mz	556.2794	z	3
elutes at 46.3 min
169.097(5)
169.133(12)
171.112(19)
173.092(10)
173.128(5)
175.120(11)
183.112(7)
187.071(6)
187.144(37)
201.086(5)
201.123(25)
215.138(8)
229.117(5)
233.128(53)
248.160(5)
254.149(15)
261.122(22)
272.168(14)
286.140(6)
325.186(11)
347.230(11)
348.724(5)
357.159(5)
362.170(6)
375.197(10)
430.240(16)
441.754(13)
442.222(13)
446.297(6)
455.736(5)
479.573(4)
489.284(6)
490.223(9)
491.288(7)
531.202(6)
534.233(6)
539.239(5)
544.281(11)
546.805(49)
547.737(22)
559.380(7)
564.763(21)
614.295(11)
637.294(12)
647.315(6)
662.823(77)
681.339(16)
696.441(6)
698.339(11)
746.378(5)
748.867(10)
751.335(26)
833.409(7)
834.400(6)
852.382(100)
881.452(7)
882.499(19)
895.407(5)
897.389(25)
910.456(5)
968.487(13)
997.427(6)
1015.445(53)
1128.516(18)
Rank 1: AVTAPVC(cam)SSIHNPTGR 99%
Modified residues: carbamidomethylation on C7
Formula: C69H115N23O23S
Mass error: -5.6 ppm
Explained intensity: 28%
Cleavages seen: 11 of 15
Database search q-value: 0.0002
Neutral mass: 1665.816 Da
Termini: one end was not made by the enzyme
Order not fixed by the main ion series: A1-V2, S9-I10, P13-G15
Peak annotations:
mz,ion
171.112,b2
175.120,y1
254.149,b3-H2O
325.186,b4-H2O
357.159,PVC(cam) internal
430.240,y4
544.281,y5
564.763,y10 2+
614.295,y11 2+
662.823,y12 2+
681.339,y6
698.339,y13 2+
748.867,y14 2+
881.452,y8
968.487,y9
1128.516,y10

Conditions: Organism(s): Cricetulus griseus. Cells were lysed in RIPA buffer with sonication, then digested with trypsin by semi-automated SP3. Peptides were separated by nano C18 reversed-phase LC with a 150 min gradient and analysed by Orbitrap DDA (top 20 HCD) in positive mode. Conditions of this sample: strain: CHO-K1 (monoclonal antibody producing); material: cells; medium: SFM-II; treatment: 37 °C (no shift). Digestion enzyme: trypsin. For these measurements the instrument was Orbitrap Eclipse and fragmentation was done by HCD.